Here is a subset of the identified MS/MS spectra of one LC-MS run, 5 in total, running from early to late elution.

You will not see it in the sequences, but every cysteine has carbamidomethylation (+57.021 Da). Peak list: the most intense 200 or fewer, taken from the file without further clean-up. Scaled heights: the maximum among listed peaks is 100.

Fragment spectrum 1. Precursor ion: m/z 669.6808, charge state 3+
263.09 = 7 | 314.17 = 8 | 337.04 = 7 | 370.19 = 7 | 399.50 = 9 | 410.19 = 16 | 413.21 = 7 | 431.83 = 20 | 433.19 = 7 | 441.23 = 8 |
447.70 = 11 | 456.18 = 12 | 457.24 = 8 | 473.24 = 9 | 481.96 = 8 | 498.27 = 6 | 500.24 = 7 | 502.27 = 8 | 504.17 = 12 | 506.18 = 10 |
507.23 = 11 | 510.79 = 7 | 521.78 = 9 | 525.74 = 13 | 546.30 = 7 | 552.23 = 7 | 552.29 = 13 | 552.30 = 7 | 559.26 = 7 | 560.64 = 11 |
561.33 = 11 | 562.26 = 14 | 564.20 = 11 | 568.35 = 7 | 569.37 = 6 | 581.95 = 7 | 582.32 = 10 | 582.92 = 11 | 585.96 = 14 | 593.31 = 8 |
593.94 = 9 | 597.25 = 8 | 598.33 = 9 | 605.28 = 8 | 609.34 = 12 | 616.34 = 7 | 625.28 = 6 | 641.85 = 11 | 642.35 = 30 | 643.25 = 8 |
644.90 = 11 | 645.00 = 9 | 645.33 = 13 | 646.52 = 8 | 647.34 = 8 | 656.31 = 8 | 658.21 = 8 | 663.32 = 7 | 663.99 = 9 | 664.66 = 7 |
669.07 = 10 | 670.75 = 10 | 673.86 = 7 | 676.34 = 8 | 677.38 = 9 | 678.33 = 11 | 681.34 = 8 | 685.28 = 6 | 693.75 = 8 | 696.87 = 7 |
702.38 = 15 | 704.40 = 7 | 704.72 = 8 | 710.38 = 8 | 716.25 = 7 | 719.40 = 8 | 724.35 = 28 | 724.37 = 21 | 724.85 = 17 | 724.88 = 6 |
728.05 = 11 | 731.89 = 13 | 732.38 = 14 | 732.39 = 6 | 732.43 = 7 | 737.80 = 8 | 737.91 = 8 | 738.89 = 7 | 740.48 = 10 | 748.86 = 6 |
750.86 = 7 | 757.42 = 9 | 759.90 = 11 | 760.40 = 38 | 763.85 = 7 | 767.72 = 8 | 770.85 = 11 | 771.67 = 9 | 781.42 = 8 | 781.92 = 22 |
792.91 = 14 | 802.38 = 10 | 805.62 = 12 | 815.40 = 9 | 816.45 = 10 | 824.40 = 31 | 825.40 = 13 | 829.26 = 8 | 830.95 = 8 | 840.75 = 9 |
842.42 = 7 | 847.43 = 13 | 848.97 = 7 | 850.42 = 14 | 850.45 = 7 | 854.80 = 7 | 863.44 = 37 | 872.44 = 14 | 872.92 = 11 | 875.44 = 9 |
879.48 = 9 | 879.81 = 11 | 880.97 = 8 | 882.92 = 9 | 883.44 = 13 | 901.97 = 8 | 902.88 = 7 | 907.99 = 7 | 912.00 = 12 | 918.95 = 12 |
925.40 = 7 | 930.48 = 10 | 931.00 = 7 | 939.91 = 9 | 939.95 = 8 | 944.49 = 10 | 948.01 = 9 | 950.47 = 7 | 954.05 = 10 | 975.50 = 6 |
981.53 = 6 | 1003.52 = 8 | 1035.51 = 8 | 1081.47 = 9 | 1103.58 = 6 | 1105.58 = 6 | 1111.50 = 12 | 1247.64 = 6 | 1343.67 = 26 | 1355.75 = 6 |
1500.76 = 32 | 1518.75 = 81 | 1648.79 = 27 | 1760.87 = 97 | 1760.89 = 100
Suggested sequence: FVLEATGWNDSIKIEER
Reliability: strong
Mods: none; Precursor error: +4.8 ppm; Backbone bonds with an ion: 8 of 16
Annotated peaks: 314.17 = int. LEA, 546.30 = y4, 552.29 = y9^2, 645.33 = y10^2, 724.37 = y12^2, 815.40 = y14-18^2, 824.40 = y14^2, 872.44 = y15-17^2, 930.48 = y16^2, 1103.58 = y9, 1500.76 = y13-18, 1518.75 = y13, 1760.87 = y15

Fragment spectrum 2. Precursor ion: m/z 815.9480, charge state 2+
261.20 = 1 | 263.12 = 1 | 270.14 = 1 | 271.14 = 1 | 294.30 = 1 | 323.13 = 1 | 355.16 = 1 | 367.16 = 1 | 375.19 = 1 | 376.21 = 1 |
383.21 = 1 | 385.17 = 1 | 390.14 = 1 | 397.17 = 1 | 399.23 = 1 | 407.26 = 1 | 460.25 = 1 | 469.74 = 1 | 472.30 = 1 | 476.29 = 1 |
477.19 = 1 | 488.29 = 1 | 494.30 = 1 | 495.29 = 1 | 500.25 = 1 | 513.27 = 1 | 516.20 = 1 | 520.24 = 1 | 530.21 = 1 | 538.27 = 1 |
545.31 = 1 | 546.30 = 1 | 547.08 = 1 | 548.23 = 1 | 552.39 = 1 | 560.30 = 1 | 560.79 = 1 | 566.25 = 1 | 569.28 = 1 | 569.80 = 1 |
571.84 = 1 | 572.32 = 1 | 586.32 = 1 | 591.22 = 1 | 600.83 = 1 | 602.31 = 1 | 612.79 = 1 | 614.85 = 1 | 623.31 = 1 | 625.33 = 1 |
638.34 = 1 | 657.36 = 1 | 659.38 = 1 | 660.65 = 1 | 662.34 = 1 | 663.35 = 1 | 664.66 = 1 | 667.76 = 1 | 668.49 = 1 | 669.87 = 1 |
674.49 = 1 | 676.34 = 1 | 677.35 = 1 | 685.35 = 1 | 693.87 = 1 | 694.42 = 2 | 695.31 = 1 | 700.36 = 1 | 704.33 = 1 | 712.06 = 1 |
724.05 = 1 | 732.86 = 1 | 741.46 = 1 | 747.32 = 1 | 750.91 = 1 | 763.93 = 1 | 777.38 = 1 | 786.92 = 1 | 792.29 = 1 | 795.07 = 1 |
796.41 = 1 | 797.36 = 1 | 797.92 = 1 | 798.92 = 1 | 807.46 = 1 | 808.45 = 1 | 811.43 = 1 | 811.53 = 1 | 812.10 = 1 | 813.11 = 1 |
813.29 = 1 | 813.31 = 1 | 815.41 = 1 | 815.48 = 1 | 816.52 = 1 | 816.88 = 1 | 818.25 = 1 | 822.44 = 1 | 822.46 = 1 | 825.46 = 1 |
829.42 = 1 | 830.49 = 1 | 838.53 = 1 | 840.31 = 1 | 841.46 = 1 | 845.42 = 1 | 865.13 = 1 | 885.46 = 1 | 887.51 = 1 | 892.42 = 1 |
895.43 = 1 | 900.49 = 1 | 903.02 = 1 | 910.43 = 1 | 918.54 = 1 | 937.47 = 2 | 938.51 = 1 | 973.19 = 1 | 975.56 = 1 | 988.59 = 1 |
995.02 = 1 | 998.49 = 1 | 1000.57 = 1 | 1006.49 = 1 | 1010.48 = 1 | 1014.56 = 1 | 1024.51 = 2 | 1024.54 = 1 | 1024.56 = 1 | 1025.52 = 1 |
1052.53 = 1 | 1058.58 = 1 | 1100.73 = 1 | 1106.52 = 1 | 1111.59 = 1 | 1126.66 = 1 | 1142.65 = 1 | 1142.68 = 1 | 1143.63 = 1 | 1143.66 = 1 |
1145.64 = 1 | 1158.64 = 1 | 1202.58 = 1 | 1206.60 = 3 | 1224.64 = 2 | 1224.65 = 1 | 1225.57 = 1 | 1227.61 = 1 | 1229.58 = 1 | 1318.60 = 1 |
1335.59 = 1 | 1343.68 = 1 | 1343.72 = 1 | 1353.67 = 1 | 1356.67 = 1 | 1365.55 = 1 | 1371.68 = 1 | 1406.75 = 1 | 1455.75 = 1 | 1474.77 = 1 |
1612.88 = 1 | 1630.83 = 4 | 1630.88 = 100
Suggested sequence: RIEFIYDSISFIK
Reliability: strong
Mods: none; Precursor error: +2.9 ppm; Backbone bonds with an ion: 10 of 12
Annotated peaks: 399.23 = b3, 407.26 = y3, 476.29 = y4-18, 494.30 = y4, 546.30 = b4, 560.30 = b9-18^2, 560.79 = b9-17^2, 659.38 = b5, 677.35 = b11-18^2, 694.42 = y6, 822.46 = b6, 937.47 = b7, 1006.49 = b8-18, 1024.51 = b8, 1025.52 = b8 iso1, 1206.60 = b10-18, 1224.64 = b10, 1343.68 = y11-18, 1353.67 = b11-18, 1371.68 = b11, 1474.77 = y12, 1630.88 = parent

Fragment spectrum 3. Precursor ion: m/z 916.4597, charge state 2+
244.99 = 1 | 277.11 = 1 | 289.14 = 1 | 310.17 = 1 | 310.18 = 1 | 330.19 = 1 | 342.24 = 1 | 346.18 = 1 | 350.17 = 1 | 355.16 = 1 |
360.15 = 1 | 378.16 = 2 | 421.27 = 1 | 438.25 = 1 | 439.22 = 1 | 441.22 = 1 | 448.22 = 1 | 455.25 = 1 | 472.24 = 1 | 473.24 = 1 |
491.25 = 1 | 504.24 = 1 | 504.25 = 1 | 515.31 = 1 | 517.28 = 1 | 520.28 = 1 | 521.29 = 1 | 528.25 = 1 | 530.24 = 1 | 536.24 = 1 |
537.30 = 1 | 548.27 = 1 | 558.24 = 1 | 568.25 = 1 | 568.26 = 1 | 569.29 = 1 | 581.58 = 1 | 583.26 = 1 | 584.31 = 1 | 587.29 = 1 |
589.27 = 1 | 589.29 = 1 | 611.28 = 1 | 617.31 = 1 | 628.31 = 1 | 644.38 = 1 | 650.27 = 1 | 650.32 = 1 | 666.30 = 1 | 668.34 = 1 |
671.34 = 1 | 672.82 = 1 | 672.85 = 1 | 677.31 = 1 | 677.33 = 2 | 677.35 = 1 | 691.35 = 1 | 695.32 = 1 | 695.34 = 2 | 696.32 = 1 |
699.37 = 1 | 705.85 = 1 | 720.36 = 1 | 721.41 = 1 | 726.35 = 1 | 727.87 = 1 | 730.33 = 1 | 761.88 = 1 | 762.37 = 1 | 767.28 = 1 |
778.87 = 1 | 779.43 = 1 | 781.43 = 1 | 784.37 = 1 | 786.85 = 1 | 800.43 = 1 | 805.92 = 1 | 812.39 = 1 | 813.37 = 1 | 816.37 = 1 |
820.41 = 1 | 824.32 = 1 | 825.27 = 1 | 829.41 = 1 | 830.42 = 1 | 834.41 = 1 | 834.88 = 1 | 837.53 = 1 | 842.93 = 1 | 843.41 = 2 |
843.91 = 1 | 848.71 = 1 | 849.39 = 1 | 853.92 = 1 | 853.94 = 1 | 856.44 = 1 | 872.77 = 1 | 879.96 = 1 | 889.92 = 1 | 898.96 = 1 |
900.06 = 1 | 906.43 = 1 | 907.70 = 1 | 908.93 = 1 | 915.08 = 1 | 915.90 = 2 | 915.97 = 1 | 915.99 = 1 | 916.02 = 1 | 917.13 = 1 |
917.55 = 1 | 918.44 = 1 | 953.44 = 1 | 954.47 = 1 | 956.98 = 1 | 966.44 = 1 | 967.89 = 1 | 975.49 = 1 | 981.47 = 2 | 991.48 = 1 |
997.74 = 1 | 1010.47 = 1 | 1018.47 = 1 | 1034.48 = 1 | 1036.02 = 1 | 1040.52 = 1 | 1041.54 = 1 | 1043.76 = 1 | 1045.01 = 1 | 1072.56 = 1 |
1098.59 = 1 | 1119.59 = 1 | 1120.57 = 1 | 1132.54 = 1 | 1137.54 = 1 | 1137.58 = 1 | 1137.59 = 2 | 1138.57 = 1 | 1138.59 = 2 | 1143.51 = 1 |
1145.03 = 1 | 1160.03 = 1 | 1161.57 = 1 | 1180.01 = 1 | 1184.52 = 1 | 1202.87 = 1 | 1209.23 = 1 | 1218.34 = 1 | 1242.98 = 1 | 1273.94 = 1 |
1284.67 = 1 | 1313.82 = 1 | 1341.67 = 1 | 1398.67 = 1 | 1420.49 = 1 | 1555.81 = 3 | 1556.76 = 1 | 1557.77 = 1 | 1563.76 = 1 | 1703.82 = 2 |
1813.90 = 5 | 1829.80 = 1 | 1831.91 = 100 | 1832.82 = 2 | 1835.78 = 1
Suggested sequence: FETIGFPTKKDEEYK
Reliability: strong
Mods: none; Precursor error: +0.5 ppm; Backbone bonds with an ion: 11 of 14
Annotated peaks: 277.11 = b2, 310.17 = y2, 350.17 = a3, 360.15 = b3-18, 378.16 = b3, 439.22 = y3, 473.24 = b4-18, 491.25 = b4, 520.28 = a5, 548.27 = b5, 568.26 = y4, 569.29 = y9^2, 671.34 = y11^2, 677.33 = b6-18, 695.34 = b6, 727.87 = y12^2, 761.88 = b13^2, 834.41 = b14-18^2, 834.88 = b14-17^2, 842.93 = y14^2, 843.41 = b14^2, 843.91 = b14^2 iso1, 1040.52 = y8, 1119.59 = y9-18, 1120.57 = y9-17, 1137.58 = y9, 1284.67 = y10, 1341.67 = y11, 1555.81 = y13, 1831.91 = parent

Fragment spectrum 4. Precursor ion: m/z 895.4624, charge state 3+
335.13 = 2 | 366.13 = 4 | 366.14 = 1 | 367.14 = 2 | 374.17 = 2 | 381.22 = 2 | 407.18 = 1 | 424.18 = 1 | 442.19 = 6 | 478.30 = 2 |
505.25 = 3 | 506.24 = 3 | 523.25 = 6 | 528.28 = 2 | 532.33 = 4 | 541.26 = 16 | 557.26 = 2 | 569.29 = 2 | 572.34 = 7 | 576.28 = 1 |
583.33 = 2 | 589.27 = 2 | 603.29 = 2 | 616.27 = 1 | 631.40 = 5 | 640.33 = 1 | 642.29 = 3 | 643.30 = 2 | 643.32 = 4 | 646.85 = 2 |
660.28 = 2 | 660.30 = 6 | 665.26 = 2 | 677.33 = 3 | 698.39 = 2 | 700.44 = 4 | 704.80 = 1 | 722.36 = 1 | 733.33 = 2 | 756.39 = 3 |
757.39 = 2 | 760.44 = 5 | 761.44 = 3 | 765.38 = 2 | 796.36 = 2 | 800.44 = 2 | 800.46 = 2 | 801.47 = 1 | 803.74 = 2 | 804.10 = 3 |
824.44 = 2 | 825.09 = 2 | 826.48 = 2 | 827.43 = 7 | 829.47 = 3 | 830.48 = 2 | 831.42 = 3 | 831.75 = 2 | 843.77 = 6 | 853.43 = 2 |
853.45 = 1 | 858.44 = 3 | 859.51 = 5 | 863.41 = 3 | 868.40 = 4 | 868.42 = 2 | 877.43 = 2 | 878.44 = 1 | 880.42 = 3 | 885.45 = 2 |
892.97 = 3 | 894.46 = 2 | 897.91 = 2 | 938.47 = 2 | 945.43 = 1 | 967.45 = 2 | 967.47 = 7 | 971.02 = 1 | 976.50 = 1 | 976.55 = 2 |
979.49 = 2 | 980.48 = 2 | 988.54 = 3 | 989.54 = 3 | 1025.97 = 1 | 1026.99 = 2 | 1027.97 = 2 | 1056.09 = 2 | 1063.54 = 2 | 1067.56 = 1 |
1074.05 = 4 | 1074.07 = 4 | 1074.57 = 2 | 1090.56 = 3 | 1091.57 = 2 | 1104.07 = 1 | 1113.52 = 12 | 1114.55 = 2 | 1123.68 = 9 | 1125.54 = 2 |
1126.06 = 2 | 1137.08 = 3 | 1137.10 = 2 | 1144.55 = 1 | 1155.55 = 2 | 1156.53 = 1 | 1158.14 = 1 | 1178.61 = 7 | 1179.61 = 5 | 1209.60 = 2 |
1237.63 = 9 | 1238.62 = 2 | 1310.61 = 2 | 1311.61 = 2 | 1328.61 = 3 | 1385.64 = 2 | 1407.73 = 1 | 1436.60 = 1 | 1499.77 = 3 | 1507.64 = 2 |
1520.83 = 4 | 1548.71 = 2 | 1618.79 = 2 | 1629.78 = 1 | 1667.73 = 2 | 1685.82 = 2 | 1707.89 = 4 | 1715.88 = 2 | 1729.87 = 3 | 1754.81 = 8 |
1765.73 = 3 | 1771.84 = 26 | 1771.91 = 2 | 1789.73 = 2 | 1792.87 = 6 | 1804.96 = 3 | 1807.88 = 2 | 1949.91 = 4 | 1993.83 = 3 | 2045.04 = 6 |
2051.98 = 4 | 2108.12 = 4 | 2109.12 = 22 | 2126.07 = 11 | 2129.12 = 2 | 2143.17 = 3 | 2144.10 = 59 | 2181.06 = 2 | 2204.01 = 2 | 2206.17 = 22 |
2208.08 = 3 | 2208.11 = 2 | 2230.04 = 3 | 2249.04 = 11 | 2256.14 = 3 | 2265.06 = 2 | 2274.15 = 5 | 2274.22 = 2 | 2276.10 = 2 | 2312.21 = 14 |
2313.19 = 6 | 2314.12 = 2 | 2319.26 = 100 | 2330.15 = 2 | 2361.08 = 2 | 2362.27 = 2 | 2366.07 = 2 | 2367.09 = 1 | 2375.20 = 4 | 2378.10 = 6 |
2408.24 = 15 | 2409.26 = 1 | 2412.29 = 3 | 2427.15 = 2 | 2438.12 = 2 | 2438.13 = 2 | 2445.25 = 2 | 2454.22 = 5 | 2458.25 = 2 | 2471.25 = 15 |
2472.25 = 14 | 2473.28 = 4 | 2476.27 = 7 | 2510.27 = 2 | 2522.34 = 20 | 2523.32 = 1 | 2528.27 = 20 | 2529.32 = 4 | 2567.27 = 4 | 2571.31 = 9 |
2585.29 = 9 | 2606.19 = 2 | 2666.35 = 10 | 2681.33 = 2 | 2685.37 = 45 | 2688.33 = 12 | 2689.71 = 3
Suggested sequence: VGGPTEPNQVWIDLSDFEKPTINK
Reliability: strong
Mods: none; Precursor error: +6.0 ppm; Backbone bonds with an ion: 11 of 23
Annotated peaks: 442.19 = int. TEPN, 523.25 = b6-18, 541.26 = b6, 572.34 = y5, 700.44 = y6, 853.45 = y14^2, 880.42 = b9, 976.55 = y8, 979.49 = b10, 980.48 = b10 iso1, 1063.54 = y18-18^2, 1137.08 = y19^2, 1178.61 = y10, 1179.61 = y10 iso1, 1804.96 = y15, 2144.10 = y18, 2454.22 = y21-17, 2471.25 = y21, 2472.25 = y21 iso1, 2510.27 = y22-18, 2528.27 = y22, 2567.27 = y23-18, 2585.29 = y23
Probable second peptide in the scan: QIYGNTPEMIDFFSK [z=2] - 381.22 = y3, 528.28 = y4, 576.28 = b5, 677.33 = b6, 756.39 = y6, 1113.52 = y9, 1385.64 = y12, 1548.71 = y13

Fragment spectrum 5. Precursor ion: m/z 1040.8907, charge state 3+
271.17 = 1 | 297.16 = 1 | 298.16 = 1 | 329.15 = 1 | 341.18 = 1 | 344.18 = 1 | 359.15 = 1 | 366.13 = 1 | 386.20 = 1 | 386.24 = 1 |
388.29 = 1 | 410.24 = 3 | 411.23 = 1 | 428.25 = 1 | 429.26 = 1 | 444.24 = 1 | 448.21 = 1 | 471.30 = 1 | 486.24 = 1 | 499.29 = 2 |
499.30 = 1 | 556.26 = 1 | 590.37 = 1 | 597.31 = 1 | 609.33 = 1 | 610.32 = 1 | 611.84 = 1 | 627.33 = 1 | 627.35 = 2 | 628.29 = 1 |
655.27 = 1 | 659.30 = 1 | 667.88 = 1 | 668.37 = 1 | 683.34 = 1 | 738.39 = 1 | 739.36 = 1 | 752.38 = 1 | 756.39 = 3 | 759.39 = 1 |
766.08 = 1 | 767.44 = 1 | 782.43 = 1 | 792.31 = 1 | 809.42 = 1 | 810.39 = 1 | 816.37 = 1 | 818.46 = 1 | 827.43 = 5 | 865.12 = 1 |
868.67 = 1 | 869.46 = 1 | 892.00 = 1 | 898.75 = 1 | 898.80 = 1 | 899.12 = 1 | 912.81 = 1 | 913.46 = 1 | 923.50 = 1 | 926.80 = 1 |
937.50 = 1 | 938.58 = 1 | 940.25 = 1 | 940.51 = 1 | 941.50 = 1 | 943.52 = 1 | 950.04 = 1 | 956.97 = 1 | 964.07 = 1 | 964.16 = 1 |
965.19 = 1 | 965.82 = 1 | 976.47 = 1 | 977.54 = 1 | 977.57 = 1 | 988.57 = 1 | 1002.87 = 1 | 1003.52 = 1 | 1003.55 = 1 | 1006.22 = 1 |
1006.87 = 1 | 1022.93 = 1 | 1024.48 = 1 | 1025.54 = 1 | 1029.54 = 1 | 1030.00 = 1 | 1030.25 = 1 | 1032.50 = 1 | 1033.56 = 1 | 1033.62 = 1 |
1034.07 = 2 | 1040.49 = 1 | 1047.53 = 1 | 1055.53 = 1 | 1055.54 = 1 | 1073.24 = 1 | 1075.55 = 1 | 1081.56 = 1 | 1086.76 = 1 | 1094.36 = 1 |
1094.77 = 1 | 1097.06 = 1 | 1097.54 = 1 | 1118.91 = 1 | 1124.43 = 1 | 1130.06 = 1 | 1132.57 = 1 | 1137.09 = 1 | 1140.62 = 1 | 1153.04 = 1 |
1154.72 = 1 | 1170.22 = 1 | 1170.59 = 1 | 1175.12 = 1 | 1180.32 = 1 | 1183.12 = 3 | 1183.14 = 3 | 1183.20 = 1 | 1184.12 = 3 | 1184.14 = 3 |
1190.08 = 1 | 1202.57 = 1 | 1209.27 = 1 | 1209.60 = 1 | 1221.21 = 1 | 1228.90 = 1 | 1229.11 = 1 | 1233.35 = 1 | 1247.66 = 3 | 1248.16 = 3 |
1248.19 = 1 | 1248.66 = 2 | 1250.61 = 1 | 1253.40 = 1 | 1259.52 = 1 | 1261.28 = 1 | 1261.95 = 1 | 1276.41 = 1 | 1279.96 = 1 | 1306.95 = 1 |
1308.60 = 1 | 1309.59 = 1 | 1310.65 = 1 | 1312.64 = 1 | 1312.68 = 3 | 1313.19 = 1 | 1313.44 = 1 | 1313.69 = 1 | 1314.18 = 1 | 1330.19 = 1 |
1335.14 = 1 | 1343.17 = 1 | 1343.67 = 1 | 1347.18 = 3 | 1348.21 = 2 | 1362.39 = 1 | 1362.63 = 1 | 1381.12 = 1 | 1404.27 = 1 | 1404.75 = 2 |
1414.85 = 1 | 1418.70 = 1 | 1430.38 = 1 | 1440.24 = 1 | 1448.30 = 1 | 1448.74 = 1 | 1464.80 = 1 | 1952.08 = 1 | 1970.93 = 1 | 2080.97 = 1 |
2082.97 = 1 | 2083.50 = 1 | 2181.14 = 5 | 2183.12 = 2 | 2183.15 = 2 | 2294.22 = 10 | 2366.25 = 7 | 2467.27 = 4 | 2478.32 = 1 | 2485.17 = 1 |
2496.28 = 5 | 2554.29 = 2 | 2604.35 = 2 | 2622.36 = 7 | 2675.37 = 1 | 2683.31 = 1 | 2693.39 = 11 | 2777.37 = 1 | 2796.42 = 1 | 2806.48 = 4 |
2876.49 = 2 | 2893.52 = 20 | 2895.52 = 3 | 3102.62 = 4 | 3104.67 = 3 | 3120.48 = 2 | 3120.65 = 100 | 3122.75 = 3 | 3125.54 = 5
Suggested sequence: NISLAQEAIDNGIFAVMIRPDYVSDIKK
Reliability: strong
Mods: none; Precursor error: +5.7 ppm; Backbone bonds with an ion: 14 of 27
Annotated peaks: 388.29 = y3, 410.24 = b4-18, 411.23 = b4-17, 428.25 = b4, 471.30 = a5, 499.29 = b5, 609.33 = b6-18, 610.32 = b6-17, 627.35 = b6, 738.39 = b7-18, 739.36 = b7-17, 756.39 = b7, 782.43 = y13^2, 809.42 = b8-18, 810.39 = b8-17, 827.43 = b8, 923.50 = b9-17, 940.51 = b9, 1002.87 = y27^3, 1033.56 = y18^2, 1034.07 = y18^2 iso1, 1047.53 = y9-17, 1055.54 = b10, 1183.14 = y21^2, 1247.66 = y22^2, 1248.16 = y22^2 iso1, 1248.66 = y22^2 iso2, 1464.80 = y12, 1952.08 = y17, 2181.14 = y19, 2294.22 = y20, 2604.35 = y23-18, 2622.36 = y23, 2675.37 = y24-18, 2693.39 = y24, 2806.48 = y25, 2876.49 = y26-17, 2893.52 = y26, 3120.65 = parent

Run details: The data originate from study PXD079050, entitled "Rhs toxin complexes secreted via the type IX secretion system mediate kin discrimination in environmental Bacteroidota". The origin of the sample is Chryseobacterium nematophagum. Recorded for this sample: material: culture supernatant (secreted proteins); time: overnight culture; extract: TCA precipitation. Digestion enzyme: trypsin. Spectra were acquired on timsTOF HT.